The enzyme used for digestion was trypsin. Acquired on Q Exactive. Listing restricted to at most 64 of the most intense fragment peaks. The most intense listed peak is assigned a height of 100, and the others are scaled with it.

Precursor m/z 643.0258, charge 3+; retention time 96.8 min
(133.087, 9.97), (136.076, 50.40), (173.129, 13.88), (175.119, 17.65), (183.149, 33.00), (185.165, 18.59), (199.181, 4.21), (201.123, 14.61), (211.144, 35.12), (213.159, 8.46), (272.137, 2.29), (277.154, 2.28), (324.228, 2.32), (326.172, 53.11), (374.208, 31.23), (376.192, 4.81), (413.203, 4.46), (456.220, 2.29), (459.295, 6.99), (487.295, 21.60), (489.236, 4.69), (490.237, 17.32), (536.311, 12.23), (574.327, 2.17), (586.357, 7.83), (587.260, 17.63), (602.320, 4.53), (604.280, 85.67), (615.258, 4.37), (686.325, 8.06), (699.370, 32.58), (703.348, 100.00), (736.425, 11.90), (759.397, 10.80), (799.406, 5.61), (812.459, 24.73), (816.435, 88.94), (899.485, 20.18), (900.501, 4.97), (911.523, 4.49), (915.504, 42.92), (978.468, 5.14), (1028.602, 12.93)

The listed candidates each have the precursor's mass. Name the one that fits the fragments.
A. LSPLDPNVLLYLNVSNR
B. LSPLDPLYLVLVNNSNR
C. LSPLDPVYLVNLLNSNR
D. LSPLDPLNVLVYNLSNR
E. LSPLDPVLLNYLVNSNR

Answer: B
Per candidate, the matched b and y ions number 3 for A, 10 for B, 4 for C, 4 for D and 4 for E.

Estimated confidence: very high, 99%
Fragment matches:
136.076: imm(Y)
173.129: a2
175.119: y1
183.149: PL-CO internal
185.165: LV-CO internal
201.123: b2
211.144: PL internal
213.159: LV internal
272.137: y2-NH3
277.154: LY internal
326.172: PLD internal
374.208: PLY internal
376.192: y3
413.203: SPLD internal
487.295: PLYL internal
489.236: DPLY internal
490.237: y4
536.311: PLDPL internal
586.357: PLYLV internal
587.260: y5-NH3
604.280: y5
686.325: y6-NH3
699.370: PLDPLY internal
703.348: y6
736.425: b7
799.406: y7-NH3
816.435: y7
899.485: b8
915.504: y8